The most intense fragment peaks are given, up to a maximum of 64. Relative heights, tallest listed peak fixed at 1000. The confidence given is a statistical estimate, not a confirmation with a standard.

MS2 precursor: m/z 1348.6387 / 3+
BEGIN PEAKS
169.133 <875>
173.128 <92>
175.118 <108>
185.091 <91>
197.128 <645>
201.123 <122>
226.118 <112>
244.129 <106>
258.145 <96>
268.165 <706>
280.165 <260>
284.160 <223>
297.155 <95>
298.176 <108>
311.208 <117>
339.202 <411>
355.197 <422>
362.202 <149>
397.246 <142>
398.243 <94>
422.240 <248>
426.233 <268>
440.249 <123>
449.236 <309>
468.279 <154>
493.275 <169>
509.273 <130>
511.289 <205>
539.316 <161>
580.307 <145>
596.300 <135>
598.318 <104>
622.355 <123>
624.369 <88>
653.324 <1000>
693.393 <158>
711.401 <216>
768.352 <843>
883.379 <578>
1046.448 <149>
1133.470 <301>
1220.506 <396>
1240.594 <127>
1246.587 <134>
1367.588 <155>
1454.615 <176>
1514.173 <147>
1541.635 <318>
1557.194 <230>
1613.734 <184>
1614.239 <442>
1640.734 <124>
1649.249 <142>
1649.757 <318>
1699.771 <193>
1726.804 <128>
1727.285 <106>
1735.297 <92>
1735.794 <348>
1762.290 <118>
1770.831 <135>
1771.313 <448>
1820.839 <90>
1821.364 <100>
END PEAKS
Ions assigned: none
Peptide candidates: unassigned

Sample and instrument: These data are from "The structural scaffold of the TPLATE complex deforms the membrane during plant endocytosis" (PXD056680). The sample derives from Arabidopsis thaliana. The proteins had been digested by trypsin.